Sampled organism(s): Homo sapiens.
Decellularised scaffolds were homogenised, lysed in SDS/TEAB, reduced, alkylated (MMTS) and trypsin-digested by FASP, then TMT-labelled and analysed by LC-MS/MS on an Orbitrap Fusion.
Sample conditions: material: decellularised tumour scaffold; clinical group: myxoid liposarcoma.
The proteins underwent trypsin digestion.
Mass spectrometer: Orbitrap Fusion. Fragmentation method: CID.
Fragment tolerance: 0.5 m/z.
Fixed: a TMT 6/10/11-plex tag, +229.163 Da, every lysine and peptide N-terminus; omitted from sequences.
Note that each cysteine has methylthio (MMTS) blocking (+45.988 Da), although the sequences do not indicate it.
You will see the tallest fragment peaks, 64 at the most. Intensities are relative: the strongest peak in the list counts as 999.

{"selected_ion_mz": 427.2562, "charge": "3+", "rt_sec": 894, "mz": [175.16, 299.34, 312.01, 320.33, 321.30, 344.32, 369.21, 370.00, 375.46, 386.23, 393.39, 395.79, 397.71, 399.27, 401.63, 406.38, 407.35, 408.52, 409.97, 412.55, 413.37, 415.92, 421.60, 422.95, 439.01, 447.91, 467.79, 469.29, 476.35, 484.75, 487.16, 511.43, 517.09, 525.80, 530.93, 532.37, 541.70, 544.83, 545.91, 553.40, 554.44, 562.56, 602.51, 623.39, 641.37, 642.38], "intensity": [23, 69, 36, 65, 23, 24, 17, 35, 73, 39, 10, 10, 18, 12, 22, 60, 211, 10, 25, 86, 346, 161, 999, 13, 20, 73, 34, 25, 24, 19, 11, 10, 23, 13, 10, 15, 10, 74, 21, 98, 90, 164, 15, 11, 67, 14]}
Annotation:
* 175.16 = y1 +R
* 641.37 = y7
* 320.33 = b3 2+ +RPR
* 476.35 = b7 2+
* 553.40 = b9 2+ +PG
* 421.60 = precursor-H2O 3+
* 642.38 = y7 isotope
What it could be:
  RPRPGTGPGR (very strong, 99%)
Mods: only the fixed ones; Elemental formula: C51[13C]4H95N20[15N]O14; Monoisotopic mass: 1278.7472 Da; Share of listed intensity explained: 40%; From protein: Prolargin (PRELP, P51888); Protein positions: 25-34; Species: Homo sapiens; Neutral mass: 1278.747 Da; Order not shown by the fragments: R1-R3, P4-G7, P8-G9